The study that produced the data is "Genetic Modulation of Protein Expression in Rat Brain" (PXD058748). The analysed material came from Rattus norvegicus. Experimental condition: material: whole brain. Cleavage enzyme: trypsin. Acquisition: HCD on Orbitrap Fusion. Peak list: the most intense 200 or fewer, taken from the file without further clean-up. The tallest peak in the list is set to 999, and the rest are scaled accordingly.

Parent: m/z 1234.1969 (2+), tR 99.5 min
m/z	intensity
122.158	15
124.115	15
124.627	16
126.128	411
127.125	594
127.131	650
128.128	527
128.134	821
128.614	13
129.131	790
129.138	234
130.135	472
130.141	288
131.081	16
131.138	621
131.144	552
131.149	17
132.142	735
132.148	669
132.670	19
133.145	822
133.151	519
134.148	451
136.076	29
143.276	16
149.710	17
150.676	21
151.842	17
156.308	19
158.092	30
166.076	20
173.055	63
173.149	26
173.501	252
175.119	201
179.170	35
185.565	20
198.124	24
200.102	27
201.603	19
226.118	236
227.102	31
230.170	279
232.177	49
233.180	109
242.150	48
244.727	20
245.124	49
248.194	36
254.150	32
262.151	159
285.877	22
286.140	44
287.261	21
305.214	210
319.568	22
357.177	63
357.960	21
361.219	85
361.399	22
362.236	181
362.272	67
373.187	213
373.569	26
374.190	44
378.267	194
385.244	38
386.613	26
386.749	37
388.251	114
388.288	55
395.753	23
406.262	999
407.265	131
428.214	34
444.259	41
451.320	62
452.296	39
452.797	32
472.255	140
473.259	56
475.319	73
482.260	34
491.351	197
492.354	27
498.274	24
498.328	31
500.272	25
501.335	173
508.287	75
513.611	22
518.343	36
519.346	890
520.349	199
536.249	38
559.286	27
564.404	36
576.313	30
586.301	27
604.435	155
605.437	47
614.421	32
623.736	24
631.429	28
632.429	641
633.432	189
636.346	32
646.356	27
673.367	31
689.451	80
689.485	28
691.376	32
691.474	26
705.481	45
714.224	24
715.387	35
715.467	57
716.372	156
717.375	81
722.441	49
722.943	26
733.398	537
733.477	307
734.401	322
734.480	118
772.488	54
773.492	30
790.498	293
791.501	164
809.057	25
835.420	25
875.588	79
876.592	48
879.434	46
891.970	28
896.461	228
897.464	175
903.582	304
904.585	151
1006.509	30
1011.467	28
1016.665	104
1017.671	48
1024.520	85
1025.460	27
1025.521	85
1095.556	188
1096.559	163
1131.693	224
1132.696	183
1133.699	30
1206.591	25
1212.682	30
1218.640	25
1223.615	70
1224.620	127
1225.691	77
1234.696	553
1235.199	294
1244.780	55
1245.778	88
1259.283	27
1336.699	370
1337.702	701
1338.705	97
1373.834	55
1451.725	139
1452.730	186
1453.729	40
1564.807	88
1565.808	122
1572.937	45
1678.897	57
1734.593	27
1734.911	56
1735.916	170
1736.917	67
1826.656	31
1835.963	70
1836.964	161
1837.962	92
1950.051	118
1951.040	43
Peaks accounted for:
- reporter, 126.13
- reporter, 127.13
- reporter, 127.13
- reporter, 128.13
- reporter, 128.13
- reporter, 129.13
- reporter, 129.14
- reporter, 130.14
- reporter, 130.14
- reporter, 131.14
- reporter, 131.14
- reporter, 131.15
- reporter, 132.14
- reporter, 132.15
- reporter, 133.15
- reporter, 133.15
- reporter, 134.15
- imm Y, 136.08
- y1-NH3, 158.09
- y1, 175.12
- int(PQ-CO), 198.12
- int(QA), 200.10
- int(PQ), 226.12
- int(LQ), 242.15
- y2-NH3, 245.12
- y2, 262.15
- tag ion, 305.21
- int(DLQ), 357.18
- y3, 361.22
- int(PQF), 373.19
- int(PQF) isotope, 374.19
- a1, 378.27
- int(LLTG), 385.24
- b1, 406.26
- b1 isotope, 407.27
- int(DLQA), 428.21
- int(PQFV), 472.26
- int(PQFV) isotope, 473.26
- a2, 491.35
- a2 isotope, 492.35
- b2-H2O, 501.34
- y4, 508.29
- b2, 519.35
- b2 isotope, 520.35
- int(YPQF), 536.25
- int(PQFVS), 559.29
- a3, 604.44
- a3 isotope, 605.44
- b3-H2O, 614.42
- b3, 632.43
- b3 isotope, 633.43
- y5, 636.35
- a4, 705.48
- y6-H2O, 715.39
- b4-H2O, 715.47
- y6-NH3, 716.37
- y6-NH3 isotope, 717.38
- y6, 733.40
- b4, 733.48
- y6 isotope, 734.40
- b4 isotope, 734.48
- b5-H2O, 772.49
- b5-H2O isotope, 773.49
- b5, 790.50
- b5 isotope, 791.50
- a6, 875.59
- a6 isotope, 876.59
- y7-NH3, 879.43
- y7, 896.46
- y7 isotope, 897.46
- b6, 903.58
- b6 isotope, 904.59
- y8-H2O, 1006.51
- b7, 1016.67
- b7 isotope, 1017.67
- y8, 1024.52
- y8 isotope, 1025.52
- y9, 1095.56
- y9 isotope, 1096.56
- b8, 1131.69
- b8 isotope, 1132.70
- b8 2nd isotope, 1133.70
- y10-NH3, 1206.59
- y10, 1223.62
- parent-NH3++, 1225.69
- b9, 1244.78
- y11, 1336.70
- y12, 1451.73
- y12 isotope, 1452.73
- y12 2nd isotope, 1453.73
- y13, 1564.81
- y13 isotope, 1565.81
- y15, 1734.91
- y16, 1835.96
Possible identities: {"[TMTpro]-TLLTGLLDLQAQYPQFVSR": 0.99}
Mods: a TMTpro tag on the N-terminus
Elemental formula: C107[13C]7H184N26[15N]2O32
Mass error: -0.6 ppm
Matched intensity: 78%
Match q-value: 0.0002
Protein match: 4-aminobutyrate aminotransferase, mitochondrial (Abat, P50554)
Species: Rattus norvegicus